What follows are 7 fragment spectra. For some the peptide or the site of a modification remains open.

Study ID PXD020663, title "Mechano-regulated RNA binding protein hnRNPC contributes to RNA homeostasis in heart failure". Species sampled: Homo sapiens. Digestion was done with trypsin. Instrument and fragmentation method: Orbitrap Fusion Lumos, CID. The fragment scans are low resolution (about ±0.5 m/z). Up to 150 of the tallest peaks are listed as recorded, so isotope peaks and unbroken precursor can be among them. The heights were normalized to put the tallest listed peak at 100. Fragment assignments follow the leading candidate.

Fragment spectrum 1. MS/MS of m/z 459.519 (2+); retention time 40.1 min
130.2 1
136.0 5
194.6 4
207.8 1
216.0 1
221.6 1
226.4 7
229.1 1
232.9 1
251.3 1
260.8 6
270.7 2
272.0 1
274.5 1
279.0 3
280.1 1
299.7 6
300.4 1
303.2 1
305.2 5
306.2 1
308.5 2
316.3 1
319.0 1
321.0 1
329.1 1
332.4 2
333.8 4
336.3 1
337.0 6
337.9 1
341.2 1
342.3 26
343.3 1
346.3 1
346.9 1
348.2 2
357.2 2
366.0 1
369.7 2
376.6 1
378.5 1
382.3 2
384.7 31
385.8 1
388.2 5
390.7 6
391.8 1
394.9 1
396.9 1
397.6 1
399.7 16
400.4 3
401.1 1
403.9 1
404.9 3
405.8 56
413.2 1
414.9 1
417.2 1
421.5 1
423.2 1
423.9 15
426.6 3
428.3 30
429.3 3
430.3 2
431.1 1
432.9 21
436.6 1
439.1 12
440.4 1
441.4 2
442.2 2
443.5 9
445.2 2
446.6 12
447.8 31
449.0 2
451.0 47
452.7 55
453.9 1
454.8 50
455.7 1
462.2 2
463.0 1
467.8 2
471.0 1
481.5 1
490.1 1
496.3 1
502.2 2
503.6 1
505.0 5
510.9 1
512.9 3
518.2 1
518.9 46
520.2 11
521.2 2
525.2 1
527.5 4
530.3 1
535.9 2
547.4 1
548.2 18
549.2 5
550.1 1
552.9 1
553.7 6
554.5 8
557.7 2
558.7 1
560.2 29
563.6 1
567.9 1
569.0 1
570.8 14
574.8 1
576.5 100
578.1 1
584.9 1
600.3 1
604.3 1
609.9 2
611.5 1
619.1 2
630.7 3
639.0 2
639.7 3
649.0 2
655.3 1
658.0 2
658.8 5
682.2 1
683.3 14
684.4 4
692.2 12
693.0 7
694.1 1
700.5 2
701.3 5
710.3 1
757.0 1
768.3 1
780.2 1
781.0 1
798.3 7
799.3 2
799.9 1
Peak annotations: none
Sequences that fit: none found
Precursor neutral mass: 917.023 Da

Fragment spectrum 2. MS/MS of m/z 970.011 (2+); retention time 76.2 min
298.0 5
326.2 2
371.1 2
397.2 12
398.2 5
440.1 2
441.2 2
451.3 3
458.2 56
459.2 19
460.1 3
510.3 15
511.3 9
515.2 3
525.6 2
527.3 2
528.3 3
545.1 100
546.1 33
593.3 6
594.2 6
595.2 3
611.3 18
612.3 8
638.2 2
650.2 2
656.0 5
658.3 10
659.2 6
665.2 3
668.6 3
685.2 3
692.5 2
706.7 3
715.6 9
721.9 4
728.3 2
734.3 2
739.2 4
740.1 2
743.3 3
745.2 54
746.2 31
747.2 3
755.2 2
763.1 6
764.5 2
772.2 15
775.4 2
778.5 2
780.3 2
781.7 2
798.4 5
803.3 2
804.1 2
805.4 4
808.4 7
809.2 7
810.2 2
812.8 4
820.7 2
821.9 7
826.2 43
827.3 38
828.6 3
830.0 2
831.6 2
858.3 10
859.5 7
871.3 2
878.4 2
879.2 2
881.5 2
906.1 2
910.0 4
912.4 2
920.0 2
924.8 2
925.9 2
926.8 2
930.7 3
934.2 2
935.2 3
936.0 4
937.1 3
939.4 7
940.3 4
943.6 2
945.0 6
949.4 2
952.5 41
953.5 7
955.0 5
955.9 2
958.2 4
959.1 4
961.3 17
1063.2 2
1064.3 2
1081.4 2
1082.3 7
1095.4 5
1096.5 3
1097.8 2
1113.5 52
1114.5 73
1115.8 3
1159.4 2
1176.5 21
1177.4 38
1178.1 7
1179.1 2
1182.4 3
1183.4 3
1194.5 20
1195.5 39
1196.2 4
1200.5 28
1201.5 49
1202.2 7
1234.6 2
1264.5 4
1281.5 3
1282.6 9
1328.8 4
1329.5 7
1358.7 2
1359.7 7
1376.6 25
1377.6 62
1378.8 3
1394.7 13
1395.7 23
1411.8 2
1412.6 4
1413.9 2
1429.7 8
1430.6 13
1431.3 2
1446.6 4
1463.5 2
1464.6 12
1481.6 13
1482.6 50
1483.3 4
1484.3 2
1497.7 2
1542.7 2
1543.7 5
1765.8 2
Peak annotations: none
Sequences that fit: unidentified
Precursor neutral mass: 1938.007 Da

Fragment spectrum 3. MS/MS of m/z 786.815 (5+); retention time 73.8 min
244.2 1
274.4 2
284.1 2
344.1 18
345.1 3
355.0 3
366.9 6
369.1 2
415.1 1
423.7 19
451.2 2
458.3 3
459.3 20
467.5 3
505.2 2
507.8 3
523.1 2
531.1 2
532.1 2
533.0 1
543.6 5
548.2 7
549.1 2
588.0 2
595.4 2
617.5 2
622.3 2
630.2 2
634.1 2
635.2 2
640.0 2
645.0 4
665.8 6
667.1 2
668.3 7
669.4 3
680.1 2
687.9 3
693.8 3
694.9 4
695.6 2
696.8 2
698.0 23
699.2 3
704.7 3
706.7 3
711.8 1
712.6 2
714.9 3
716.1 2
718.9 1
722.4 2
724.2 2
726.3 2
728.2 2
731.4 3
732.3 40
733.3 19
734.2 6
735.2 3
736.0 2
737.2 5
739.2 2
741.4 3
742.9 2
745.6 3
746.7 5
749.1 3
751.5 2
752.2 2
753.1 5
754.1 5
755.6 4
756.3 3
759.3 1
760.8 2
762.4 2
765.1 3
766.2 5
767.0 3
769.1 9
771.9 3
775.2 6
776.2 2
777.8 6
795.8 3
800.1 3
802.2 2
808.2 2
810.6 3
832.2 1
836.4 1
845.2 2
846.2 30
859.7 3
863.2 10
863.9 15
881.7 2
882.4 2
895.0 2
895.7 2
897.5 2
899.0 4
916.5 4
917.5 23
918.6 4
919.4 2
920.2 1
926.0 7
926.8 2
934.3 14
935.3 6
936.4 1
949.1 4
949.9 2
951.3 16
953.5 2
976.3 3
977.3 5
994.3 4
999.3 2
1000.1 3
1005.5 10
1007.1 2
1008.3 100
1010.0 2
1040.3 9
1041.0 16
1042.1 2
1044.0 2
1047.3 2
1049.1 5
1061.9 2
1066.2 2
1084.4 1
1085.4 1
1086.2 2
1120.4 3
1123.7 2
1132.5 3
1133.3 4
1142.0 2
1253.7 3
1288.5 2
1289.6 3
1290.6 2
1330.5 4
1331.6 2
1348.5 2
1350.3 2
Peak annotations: y1 at 451.2; y2 at 548.2; y4 at 732.3; y15++ at 863.9; y19++ at 1041.0; b5 at 846.2; b5++ at 423.7; b6 at 917.5; b6++ at 459.3; y2 isotope at 549.1; b6 isotope at 918.6
Sequences that fit:
#1 [+304.2071]-AEPMLAPAPAPAEATGAPGEAPAPAAELGESAPSPK[+304.2071] (confidence 0.90)
PTMs: a TMTpro tag on the N-terminus and a TMTpro tag on K36; Theoretical neutral mass: 3929.0378 Da; Cleavages seen: 7 of 35; From protein: Myosin-binding protein C, cardiac-type (MYBPC3, Q14896); Precursor neutral mass: 3929.039 Da

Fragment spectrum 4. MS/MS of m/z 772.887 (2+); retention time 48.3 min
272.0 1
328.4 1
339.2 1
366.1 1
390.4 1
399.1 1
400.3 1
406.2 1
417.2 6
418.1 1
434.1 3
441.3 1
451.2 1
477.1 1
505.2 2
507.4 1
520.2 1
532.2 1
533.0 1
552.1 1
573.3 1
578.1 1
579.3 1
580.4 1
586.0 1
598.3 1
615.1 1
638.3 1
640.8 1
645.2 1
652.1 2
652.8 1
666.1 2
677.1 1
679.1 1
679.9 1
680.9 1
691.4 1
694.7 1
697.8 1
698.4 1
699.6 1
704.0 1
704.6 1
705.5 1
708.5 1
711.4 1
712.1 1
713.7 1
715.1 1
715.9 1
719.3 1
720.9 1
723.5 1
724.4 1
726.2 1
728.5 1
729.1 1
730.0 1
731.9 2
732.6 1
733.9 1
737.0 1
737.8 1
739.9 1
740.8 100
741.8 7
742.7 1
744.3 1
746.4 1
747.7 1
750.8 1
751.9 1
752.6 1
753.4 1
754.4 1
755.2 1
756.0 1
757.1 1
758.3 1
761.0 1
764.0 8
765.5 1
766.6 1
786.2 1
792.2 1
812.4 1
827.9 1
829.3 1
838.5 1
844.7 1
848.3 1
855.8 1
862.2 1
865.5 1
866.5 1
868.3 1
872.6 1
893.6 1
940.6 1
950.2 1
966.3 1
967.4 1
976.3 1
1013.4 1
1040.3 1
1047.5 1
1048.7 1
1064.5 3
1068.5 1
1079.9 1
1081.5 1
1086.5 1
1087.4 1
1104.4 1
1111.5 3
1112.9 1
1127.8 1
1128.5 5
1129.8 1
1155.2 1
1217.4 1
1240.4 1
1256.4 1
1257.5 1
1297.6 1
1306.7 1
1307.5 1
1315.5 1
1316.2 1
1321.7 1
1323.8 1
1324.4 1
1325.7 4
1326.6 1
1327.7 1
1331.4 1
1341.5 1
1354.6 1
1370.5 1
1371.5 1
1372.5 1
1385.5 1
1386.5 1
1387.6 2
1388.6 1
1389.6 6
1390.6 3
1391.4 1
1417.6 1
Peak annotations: y3 at 417.2; y9 at 1111.5; b1 at 434.1; b7 at 1128.5; precursor-H2O++ at 764.0; y3 isotope at 418.1
Sequences that fit:
#1 [+304.2071]-EAFTIM[+15.9949]DQNR (confidence 0.90)
PTMs: a TMTpro tag on the N-terminus and oxidation on M6; Theoretical neutral mass: 1543.7625 Da; Cleavages seen: 2 of 9; Precursor neutral mass: 1543.759 Da

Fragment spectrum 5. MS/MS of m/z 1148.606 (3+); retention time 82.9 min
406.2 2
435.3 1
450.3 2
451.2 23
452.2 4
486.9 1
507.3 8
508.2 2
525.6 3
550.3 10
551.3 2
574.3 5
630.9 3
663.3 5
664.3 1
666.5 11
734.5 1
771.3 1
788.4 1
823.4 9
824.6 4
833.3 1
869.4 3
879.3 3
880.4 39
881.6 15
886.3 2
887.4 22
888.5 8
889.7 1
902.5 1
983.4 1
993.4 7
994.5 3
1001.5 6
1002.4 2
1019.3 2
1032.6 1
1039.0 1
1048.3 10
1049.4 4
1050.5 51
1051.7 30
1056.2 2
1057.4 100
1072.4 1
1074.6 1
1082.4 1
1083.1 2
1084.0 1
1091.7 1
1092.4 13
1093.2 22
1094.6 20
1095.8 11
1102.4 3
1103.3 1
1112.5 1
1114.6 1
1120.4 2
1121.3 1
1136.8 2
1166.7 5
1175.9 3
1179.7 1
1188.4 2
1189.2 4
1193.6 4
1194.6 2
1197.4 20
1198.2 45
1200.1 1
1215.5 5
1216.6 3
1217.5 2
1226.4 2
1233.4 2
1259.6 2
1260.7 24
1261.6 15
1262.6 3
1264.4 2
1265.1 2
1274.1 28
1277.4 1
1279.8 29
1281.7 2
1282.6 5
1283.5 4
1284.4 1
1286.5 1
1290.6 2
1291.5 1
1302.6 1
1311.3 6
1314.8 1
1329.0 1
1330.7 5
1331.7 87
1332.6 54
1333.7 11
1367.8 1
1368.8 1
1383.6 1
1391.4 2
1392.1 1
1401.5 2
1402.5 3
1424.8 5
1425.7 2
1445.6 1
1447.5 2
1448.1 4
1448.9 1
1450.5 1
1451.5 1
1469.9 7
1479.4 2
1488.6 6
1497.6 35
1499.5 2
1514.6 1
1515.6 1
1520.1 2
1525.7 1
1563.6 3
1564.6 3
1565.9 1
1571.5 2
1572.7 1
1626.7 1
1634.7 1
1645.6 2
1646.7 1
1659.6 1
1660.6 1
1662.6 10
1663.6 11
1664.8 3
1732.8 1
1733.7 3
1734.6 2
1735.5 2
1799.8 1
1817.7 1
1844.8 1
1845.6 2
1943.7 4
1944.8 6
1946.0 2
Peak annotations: y1 at 451.2; y2 at 550.3; y3 at 663.3; y4 at 823.4; y5 at 880.4; y6 at 993.4; y7 at 1094.6; y8 at 1193.6; y11 at 1424.8; y18++ at 1057.4; y19++ at 1092.4; y21++ at 1197.4; b1 at 406.2; b2 at 507.3; b6 at 887.4; b7 at 1050.5; b9 at 1260.7; b10 at 1331.7; b10++ at 666.5; b13 at 1645.6; b23++ at 1282.6; b26++ at 1447.5; b27++ at 1497.6; b6-H2O at 869.4; b17-H2O++ at 1001.5; y18-H2O++ or y18-NH3++ at 1048.3; b23-H2O++ or b23-NH3++ at 1274.1; y1 isotope at 452.2; b2 isotope at 508.2; y2 isotope at 551.3; y3 isotope at 664.3; y5 isotope at 881.6; b6 isotope at 888.5; y6 isotope at 994.5; b7 isotope at 1051.7; y8 isotope at 1194.6; b9 isotope at 1261.6; b10 isotope at 1332.6; y11 isotope at 1425.7; b13 isotope at 1646.7
Sequences that fit:
#1 [+304.2071]-TTPPSVYPLAPGC[+57.0215]GDTTGSSVTLGC[+57.0215]LVK[+304.2071] (confidence 0.99)
PTMs: a TMTpro tag on the N-terminus, carbamidomethylation on C13, carbamidomethylation on C25 and a TMTpro tag on K28; Theoretical neutral mass: 3442.7973 Da; Cleavages seen: 16 of 27; Precursor neutral mass: 3442.796 Da

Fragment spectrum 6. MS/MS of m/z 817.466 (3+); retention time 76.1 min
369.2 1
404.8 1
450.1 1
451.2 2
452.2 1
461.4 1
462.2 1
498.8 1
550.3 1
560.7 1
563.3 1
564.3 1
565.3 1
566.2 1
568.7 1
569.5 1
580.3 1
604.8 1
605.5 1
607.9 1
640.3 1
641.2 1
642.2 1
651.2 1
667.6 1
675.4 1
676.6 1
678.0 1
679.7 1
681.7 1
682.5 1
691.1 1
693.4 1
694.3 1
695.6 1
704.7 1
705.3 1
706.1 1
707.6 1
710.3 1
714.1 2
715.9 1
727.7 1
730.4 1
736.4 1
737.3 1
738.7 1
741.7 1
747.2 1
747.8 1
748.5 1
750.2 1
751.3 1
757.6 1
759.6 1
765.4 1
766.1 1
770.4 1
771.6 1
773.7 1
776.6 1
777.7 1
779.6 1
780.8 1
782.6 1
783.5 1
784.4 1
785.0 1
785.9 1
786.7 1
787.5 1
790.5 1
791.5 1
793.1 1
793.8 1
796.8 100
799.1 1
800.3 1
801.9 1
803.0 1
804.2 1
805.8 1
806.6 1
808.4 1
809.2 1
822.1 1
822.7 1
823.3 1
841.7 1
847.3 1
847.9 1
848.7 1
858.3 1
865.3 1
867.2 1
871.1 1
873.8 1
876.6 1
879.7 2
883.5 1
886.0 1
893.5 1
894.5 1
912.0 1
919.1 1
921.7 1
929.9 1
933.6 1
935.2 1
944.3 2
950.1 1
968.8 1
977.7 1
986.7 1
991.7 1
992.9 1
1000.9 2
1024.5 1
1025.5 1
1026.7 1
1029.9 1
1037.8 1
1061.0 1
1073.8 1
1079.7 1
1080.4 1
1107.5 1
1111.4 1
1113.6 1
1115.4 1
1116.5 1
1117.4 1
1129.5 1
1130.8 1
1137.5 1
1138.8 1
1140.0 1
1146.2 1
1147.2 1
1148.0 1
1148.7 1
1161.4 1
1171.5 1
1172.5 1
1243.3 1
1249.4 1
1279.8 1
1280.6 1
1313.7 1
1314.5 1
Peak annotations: b12++ at 944.3
Sequences that fit:
#1 [+304.2071]-K[+304.2071]AITDAAM[+15.9949]MAEELK[+304.2071] (confidence 0.65)
#2 [+304.2071]-K[+304.2071]AITDAAMM[+15.9949]AEELK[+304.2071] (confidence 0.25)
The peaks do not settle the modification site.
Precursor neutral mass: 2449.376 Da

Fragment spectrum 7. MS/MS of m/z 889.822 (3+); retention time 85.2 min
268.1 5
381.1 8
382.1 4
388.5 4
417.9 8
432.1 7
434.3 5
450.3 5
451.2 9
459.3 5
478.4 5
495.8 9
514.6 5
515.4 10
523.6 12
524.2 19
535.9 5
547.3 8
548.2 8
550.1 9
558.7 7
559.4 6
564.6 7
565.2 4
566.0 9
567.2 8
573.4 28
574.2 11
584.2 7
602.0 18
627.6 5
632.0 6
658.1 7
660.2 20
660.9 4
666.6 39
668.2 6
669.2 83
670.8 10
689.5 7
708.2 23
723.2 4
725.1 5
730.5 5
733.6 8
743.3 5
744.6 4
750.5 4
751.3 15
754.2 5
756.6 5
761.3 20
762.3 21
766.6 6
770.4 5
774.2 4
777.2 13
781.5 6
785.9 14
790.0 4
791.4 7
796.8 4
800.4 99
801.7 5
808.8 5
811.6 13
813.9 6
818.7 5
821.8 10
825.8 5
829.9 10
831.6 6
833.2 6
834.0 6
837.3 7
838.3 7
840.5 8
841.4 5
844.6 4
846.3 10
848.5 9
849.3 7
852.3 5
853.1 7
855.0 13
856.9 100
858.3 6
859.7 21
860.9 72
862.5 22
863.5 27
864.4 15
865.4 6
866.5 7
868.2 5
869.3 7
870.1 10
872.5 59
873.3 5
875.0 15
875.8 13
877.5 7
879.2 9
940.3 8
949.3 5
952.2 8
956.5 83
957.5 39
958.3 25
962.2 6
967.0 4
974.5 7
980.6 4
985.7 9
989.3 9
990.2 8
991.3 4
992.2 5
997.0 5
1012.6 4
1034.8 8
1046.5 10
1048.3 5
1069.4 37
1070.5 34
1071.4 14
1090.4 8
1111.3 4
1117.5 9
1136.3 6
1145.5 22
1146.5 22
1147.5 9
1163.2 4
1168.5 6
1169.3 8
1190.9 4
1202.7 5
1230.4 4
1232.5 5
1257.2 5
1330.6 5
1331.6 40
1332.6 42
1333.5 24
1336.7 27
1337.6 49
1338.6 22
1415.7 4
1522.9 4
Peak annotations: y8 at 956.5; y9 at 1069.4; y10 at 1168.5; y12 at 1336.7; y12++ at 669.2; y13++ at 733.6; y14 at 1522.9; y14++ at 762.3; y15++ at 811.6; b4 at 689.5; b7 at 989.3; b9 at 1145.5; b10 at 1202.7; b11 at 1331.6; b11++ at 666.6; b14++ at 800.4; b15++ at 856.9; b8 or y20++ at 1046.5; y8 isotope at 957.5; b11 isotope at 1332.6
Sequences that fit:
#1 [+304.2071]-ISAINDAGVGEPAVIPDVEIVER (confidence 0.99)
PTMs: a TMTpro tag on the N-terminus; Theoretical neutral mass: 2666.4452 Da; Cleavages seen: 9 of 22; From protein: Titin (TTN, Q8WZ42); Precursor neutral mass: 2666.444 Da